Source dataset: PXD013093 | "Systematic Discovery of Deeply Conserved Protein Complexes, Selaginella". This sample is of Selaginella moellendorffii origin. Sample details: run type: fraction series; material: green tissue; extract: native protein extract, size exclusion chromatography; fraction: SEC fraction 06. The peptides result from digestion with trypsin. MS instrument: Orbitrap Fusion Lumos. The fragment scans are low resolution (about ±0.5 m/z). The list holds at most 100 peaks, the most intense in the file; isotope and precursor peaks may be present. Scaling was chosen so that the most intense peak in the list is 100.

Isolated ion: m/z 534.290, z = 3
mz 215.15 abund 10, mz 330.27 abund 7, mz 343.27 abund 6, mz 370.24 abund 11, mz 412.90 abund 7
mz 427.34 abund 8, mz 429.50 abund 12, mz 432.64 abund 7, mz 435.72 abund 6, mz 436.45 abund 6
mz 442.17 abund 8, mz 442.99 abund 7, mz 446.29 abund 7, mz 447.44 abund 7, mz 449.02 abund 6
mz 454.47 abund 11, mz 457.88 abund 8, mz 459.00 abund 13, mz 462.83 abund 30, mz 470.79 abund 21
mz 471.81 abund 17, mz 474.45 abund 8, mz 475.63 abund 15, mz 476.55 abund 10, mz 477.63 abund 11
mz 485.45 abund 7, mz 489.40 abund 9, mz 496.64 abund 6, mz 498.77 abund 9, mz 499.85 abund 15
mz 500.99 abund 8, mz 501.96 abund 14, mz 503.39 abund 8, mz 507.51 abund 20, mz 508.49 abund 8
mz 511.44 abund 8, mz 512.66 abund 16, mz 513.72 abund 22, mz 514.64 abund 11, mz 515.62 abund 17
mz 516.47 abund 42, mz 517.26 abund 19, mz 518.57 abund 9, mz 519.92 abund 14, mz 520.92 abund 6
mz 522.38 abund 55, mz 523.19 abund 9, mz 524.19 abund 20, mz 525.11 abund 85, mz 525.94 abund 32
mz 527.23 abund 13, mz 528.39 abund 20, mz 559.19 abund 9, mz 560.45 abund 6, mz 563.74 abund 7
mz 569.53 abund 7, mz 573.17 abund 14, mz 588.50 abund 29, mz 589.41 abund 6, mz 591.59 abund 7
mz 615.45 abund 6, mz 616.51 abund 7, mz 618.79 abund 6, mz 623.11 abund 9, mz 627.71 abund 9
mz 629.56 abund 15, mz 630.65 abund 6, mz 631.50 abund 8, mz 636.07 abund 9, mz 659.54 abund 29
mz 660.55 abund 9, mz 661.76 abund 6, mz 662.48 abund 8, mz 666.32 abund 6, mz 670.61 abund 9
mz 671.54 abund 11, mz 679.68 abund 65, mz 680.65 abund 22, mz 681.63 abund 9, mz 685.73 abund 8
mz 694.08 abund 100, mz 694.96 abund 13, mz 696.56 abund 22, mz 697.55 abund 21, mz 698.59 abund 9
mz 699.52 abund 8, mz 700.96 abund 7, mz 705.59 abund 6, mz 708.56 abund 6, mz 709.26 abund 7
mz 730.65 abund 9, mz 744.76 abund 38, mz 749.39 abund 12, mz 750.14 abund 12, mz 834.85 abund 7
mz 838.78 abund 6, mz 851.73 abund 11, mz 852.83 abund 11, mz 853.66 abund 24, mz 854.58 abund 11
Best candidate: NELKPDSSAAIQSLK, probability 98%
Molecular formula: C68H117N19O25
Monoisotopic mass: 1599.8468 Da
Share of listed intensity explained: 17%
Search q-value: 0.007
Protein match: Uncharacterized protein (SELMODRAFT_445079, D8SFE9)
Species: Selaginella moellendorffii
Assigned peaks: {"436.45": "b8++", "462.83": "b9-H2O++", "485.45": "b4+", "507.51": "b10++", "559.19": "y11++", "588.50": "y5+", "589.41": "y5+ isotope", "623.11": "y12++", "659.54": "y6+", "660.55": "y6+ isotope", "671.54": "b13++", "679.68": "y13++", "730.65": "y7+"}